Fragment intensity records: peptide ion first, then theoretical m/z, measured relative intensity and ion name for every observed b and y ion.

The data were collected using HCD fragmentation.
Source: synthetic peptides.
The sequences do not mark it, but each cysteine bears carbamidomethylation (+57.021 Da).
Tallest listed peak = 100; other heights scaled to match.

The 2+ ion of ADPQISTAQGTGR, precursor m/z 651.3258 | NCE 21
175.12=1 y1
187.07=1 b2
232.14=1 y2
284.12=1 b3
333.19=1 y3
390.21=3 y4
412.18=5 b4
509.77=1 y10++
518.27=3 y5
525.27=12 b5
558.29=100 y11++
589.31=3 y6
612.30=3 b6
615.81=2 y12++
690.35=4 y7
713.35=1 b7
777.38=20 y8
784.38=2 b8
890.47=6 y9
912.44=2 b9
969.46=1 b10
1018.53=1 y10
1070.51=1 b11
1115.58=1 y11
1127.53=1 b12

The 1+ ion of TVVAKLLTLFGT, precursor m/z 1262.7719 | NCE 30
201.12=27 b2
300.19=45 b3
324.16=1 y3
371.23=42 b4
499.32=27 b5
612.41=100 b6
725.49=49 b7
826.54=29 b8
892.55=7 y8
939.62=22 b9
963.59=4 y9
1062.66=2 y10
1086.69=13 b10
1143.71=4 b11
1161.72=1 y11

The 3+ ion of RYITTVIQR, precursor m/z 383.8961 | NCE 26
175.12=16 y1
208.63=8 y3++
217.13=2 b3++
258.17=3 y4++
303.18=34 y2
308.69=2 y5++
320.17=8 b2
359.22=1 y6++
416.26=100 y3
433.26=22 b3
515.33=37 y4
534.30=13 b4
616.38=20 y5
635.35=39 b5
717.43=3 y6
734.42=14 b6
847.50=1 b7

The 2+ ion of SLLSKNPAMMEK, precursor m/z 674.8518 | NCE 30
147.11=44 y1
201.12=100 b2
276.16=23 y2
314.21=23 b3
401.24=13 b4
407.20=24 y3
474.74=12 y8++
518.25=22 y9++
538.24=17 y4
574.79=73 y10++
631.34=13 y11++
706.33=76 y6
811.47=6 b8
820.37=75 y7
942.51=19 b9
948.46=36 y8
1035.50=90 y9
1073.55=7 b10
1148.58=46 y10
1202.59=12 b11

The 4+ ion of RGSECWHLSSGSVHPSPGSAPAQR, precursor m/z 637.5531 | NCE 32
175.12=6 y1
392.21=70 y8++
430.20=4 b4
435.73=8 y9++
457.19=42 b7++
471.27=16 y4
484.25=18 y10++
513.73=15 b8++
527.57=20 b14+++
542.30=4 y5
552.78=6 y11++
557.25=12 b9++
559.92=3 b15+++
588.93=25 b16+++
590.24=9 b5
600.76=3 b10++
629.28=6 b11++
629.34=7 y6
672.79=26 b12++
674.34=3 y14++
686.36=14 y7
717.86=6 y15++
722.33=16 b13++
761.37=27 y16++
776.31=17 b6
783.41=100 y8
790.85=26 b14++
817.92=19 y17++
870.44=17 y9
913.37=8 b7
967.50=43 y10
1026.46=3 b8
1443.64=10 b13

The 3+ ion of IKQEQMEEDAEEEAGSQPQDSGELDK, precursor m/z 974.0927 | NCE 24
147.11=3 y1
242.19=2 b2
262.14=6 y2
370.24=1 b3
375.22=5 y3
494.73=37 y9++
499.29=2 b4
504.27=1 y4
558.76=2 y10++
561.29=6 y5
566.25=1 b9++
601.77=2 b10++
602.28=3 y11++
627.35=4 b5
630.79=2 y12++
648.32=7 y6
666.29=10 b11++
666.31=10 y13++
730.81=10 b12++
730.83=10 y14++
758.39=4 b6
763.35=9 y7
795.34=13 b13++
795.35=13 y15++
830.85=9 b14++
859.36=8 b15++
859.87=5 y16++
887.43=5 b7
891.41=3 y8
895.39=1 y17++
902.88=8 b16++
952.90=1 y18++
966.91=10 b17++
988.46=100 y9
1016.47=4 b8
1116.52=6 y10
1131.50=5 b9
1202.54=5 b10
1203.55=10 y11
1260.57=19 y12
1273.53=1 b23++
1331.58=15 b11
1331.61=15 y13
1460.62=6 b12
1460.65=6 y14
1589.66=5 b13
1660.70=3 b14
1718.74=2 y16
1804.75=1 b16
1932.81=2 b17

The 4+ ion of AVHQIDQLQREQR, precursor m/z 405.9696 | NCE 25
171.11=5 b2
175.12=5 y1
218.62=1 b4++
239.46=1 y5+++
275.16=1 b5++
277.16=2 y6+++
294.66=6 y4++
303.18=16 y2
308.17=11 b3
319.85=1 y7+++
332.67=15 b6++
358.19=1 y8+++
358.69=51 y5++
395.88=1 y9+++
396.70=3 b7++
415.24=80 y6++
432.22=2 y3
436.23=25 b4
438.57=1 y10+++
440.23=1 b11+++
479.26=100 y7++
484.26=52 y11+++
517.27=26 b9++
517.28=26 y12+++
536.78=74 y8++
549.31=11 b5
593.32=10 y9++
657.35=19 y10++
664.34=9 b6
725.88=1 y11++
792.40=4 b7

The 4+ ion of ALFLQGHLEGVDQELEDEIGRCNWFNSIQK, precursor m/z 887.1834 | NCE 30
147.11=27 y1
185.13=88 b2
275.17=56 y2
332.20=70 b3
388.26=19 y3
445.28=17 b4
475.29=27 y4
533.79=7 b10++
589.33=27 y5
630.36=5 b6
640.84=7 b12++
704.86=7 b13++
705.34=35 y11++
736.40=33 y6
761.88=28 y12++
767.42=19 b7
769.39=14 b14++
826.40=40 y13++
837.40=11 b22+++
875.42=8 b23+++
880.50=17 b8
883.92=59 y14++
922.48=6 y7
948.44=100 y15++
972.79=4 y24+++
991.80=8 y25+++
1004.98=84 y16++
1009.55=29 b9
1034.48=7 y26+++
1036.52=8 y8
1066.57=42 b10
1069.50=27 y17++
1072.18=7 y27+++
1097.54=15 b20++
1121.20=32 y28+++
1133.53=18 y18++
1165.64=37 b11
1191.04=23 y19++
1196.55=8 y9
1240.58=7 y20++
1269.09=13 y21++
1280.66=26 b12
1312.62=6 b23++
1333.61=13 y22++
1390.15=10 y23++
1408.72=9 b13
1479.20=8 b25++
1487.19=5 y25++
1537.76=7 b14

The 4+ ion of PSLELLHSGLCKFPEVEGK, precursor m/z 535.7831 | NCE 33
147.11=16 y1
185.09=18 b2
204.13=24 y2
298.18=5 b3
329.67=41 y6++
333.18=12 y3
395.73=9 b7++
403.21=10 y7++
427.22=13 b4
432.25=17 y4
439.24=4 b8++
467.26=3 y8++
467.75=5 b9++
494.93=11 b13+++
496.58=4 y13+++
524.30=8 b10++
540.30=14 b5
547.27=4 y9++
561.29=11 y5
570.30=4 b15+++
571.97=4 y15+++
603.32=4 b16+++
604.31=7 b11++
632.32=7 y11++
652.68=6 y17+++
653.39=10 b6
658.34=100 y6
665.34=5 b18+++
668.36=8 b12++
675.84=17 y12++
681.69=11 y18+++
741.89=4 b13++
744.37=11 y13++
800.91=7 y14++
805.41=17 y7
857.45=7 y15++
921.97=7 y16++
933.50=5 y8
934.50=4 b9
1047.58=5 b10

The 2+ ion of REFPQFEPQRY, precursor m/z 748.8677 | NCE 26
286.15=9 b2
433.22=12 b3
563.29=65 y4
658.33=57 b5
805.40=9 b6
934.44=100 b7
1064.52=11 y8
1159.55=8 b9
1211.58=12 y9
1340.63=9 y10